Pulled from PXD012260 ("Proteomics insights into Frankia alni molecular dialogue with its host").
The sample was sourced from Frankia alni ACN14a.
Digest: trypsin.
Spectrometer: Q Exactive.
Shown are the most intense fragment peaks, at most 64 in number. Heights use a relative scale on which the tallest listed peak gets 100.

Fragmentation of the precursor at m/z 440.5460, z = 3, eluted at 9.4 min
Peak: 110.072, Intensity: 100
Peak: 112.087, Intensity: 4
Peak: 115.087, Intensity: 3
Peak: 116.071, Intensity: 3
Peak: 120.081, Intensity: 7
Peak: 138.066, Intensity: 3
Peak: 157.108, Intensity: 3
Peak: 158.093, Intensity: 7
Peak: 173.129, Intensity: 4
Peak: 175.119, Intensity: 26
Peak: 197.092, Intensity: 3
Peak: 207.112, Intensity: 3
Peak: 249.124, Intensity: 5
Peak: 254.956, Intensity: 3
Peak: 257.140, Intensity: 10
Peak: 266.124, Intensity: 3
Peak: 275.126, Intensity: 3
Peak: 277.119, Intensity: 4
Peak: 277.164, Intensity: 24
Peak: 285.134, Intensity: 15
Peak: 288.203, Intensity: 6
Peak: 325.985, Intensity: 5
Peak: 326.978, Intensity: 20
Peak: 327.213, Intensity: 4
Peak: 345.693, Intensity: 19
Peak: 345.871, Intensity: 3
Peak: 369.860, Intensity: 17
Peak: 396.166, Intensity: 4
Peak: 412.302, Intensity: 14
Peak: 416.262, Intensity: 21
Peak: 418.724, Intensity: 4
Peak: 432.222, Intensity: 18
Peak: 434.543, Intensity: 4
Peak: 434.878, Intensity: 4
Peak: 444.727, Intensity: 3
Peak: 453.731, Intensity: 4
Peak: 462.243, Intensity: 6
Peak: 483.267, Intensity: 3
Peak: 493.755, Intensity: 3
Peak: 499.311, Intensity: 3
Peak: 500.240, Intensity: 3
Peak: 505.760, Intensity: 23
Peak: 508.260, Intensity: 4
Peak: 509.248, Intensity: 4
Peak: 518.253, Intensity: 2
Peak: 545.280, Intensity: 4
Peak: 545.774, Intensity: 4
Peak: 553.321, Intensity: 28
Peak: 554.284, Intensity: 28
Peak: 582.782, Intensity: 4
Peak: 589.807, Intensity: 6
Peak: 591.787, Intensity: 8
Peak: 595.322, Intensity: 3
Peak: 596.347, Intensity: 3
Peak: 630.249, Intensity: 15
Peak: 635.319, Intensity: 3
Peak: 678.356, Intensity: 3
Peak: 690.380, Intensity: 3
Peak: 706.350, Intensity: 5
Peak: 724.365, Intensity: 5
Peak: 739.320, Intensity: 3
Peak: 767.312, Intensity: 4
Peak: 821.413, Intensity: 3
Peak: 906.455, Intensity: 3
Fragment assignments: 110.07 Imm-H | 112.09 Imm-R-NH3 | 120.08 Imm-F | 157.11 y1-H2O | 158.09 y1-NH3 | 175.12 y1 | 249.12 int FE-CO | 257.14 a2 | 266.12 int HQ | 275.13 int HH | 277.12 int FE | 277.16 y4++ | 285.13 b2 | 288.20 y2 | 345.69 y5++ | 396.17 b3-H2O | 416.26 y3 | 434.54 precursor-H2O+++ | 434.88 precursor-H2O+++ isotope | 444.73 y7-H2O++ | 453.73 y7++ | 509.25 y8-H2O++ | 518.25 y8++ | 553.32 y4 | 582.78 y9-H2O++ | 591.79 y9++ | 630.25 b5 | 690.38 y5 | 739.32 a6 | 767.31 b6 | 906.46 y7
Call: HFETDHHQIR (99%)
Modifications: none; Monoisotopic mass: 1318.6167 Da; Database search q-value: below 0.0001